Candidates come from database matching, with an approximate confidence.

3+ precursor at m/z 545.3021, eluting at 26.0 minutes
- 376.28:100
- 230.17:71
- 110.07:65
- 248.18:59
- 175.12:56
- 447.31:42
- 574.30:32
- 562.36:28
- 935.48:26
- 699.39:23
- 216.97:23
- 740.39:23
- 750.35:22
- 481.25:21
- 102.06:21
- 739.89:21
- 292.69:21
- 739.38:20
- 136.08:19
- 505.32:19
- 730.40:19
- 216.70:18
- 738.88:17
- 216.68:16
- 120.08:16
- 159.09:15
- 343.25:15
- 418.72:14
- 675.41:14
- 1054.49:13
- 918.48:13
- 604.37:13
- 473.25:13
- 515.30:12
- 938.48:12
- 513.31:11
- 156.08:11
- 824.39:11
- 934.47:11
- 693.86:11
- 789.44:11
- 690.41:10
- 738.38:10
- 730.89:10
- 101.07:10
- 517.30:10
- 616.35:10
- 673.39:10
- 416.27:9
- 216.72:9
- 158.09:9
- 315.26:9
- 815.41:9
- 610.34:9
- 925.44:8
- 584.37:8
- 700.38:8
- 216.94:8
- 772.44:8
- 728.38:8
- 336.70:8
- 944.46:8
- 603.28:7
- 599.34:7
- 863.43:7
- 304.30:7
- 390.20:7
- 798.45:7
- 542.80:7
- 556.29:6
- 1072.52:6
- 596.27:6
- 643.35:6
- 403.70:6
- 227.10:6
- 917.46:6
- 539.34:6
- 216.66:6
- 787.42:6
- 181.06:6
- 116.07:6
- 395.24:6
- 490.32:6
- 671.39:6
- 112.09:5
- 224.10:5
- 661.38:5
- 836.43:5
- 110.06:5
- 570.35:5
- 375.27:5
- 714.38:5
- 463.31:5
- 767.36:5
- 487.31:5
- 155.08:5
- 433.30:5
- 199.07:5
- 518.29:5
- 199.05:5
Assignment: (tmt)-SVPGEVPESM(ox)K(tmt) (confidence 99%)
Monoisotopic mass: 1632.8799 Da
Bonds covered: 8 of 10
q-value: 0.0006
Protein's organism: Rattus norvegicus
Measured neutral mass: 1632.884 Da
Order taken from the database: S1-V2, S9-M10
Matched peaks:
y1 +K(tmt) 376.28
y3 +SM(ox) 610.34
y4 +E 739.38
y5 +P 836.43
y5²⁺ 418.72
b2 +(tmt)-SV 416.27
b3 +P 513.31
b4 +G 570.35
b5 +E 699.39
b6 +V 798.45
y5-CH4SO 772.44
y6-NH3 918.48
a5 671.39
imm. E 102.06
cleaved tag 230.17

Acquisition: In terms of species, the sample is from Rattus norvegicus. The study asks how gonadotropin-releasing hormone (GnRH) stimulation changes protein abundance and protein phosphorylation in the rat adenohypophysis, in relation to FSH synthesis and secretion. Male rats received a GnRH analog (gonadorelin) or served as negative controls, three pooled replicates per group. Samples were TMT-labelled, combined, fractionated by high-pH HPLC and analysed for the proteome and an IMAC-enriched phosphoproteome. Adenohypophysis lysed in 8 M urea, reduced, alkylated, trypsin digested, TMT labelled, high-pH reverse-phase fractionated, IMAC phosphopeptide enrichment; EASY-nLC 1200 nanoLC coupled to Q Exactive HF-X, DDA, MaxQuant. Enzyme used for proteolysis: trypsin. The spectra were recorded with HCD fragmentation.